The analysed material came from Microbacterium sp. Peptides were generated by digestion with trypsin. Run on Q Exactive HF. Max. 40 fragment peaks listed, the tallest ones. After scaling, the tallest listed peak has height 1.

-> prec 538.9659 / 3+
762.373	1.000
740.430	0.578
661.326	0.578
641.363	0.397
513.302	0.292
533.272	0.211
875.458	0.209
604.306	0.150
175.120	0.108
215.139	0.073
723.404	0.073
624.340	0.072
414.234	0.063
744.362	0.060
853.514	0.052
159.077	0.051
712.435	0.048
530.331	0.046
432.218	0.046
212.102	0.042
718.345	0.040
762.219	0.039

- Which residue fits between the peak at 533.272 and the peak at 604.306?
  The residue matching the gap of 71.034 is alanine (A), residue mass 71.037.

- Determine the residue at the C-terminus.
  R, that is, arginine.

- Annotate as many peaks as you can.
  y(1) 175.120
y(3) 432.218
y(4) 533.272
y(5) 604.306
y(6) 661.326
y(7) 762.373
y(8) 875.458
b(4) 414.234
b(5) 513.302
b(6) 641.363
b(7) 740.430
b(8) 853.514
y(7)-H2O 744.362
b(6)-NH3 624.340
b(7)-NH3 723.404
a(7) 712.435
TG internal 159.077
IT internal 215.139

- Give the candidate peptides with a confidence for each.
    KGDLVQVITGATQER [confident, 99%]

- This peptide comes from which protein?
  50S ribosomal protein L24 (rplX, A0ACD4B493, Microbacterium maritypicum), residues 6 to 20.

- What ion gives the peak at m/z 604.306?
  That's y(5) at m/z 604.306, in other words the last 5 residues (ATQER), charge 1+.

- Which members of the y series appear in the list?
  y1, y3, y4, y5, y6, y7 and y8.